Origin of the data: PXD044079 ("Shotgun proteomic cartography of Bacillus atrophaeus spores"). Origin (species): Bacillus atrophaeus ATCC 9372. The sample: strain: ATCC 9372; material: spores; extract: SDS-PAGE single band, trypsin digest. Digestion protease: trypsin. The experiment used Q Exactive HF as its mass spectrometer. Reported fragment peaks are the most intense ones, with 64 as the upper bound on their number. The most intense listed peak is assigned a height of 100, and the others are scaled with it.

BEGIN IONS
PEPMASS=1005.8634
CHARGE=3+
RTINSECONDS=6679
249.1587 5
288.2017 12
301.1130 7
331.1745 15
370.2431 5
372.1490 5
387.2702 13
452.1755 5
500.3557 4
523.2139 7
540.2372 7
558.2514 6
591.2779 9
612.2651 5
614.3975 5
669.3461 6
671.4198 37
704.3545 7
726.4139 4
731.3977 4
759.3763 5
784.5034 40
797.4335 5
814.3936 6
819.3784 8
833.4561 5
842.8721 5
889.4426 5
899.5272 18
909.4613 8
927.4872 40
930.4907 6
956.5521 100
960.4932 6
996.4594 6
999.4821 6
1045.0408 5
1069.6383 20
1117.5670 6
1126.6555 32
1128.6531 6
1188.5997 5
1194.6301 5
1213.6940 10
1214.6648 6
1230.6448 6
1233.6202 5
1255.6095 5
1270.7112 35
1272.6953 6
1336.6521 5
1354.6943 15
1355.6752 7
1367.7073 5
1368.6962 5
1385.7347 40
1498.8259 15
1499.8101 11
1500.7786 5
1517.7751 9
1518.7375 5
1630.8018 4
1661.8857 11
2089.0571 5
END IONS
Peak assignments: 288.2017: y2 +LR, 387.2702: y3 +V, 500.3557: y4 +I, 614.3975: y5 +N, 671.4198: y6 +G, 784.5034: y7 +I, 899.5272: y8 +D, 956.5521: y9 +G, 1069.6383: y10 +I, 1126.6555: y11 +G, 1213.6940: y12 +S, 1270.7112: y13 +G, 1385.7347: y14 +D, 1498.8259: y15 +I, 1661.8857: y16 +Y, 1045.0408: y21++, 301.1130: b3 +GNE, 372.1490: b4 +A, 558.2514: b6 +SV, 814.3936: b9 +AGK, 927.4872: b10 +I, 1255.6095: b14, 1354.6943: b15 +V, 1517.7751: b16 +Y, 759.3763: b16++, 370.2431: y3-NH3, 1367.7073: y14-H2O, 1368.6962: y14-NH3, 540.2372: b6-H2O, 612.2651: b7-NH3, 669.3461: b15-NH3++, 1355.6752: b29-H2O++, 591.2779: internal PSGSVY
Top candidate: GNEASVAGKIPSGSVYIDGSGIGDIGNIVLR
Est. probability: 99%
Formula: C130H215N37O45
Calculated mass: 3014.5673 Da
Mass error: +0.4 ppm
Matched intensity: 74%
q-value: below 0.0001
Protein match: Ribonuclease J (rnj, A0ABM5LVU7)
Protein positions: 426-456
Neutral mass: 3014.568 Da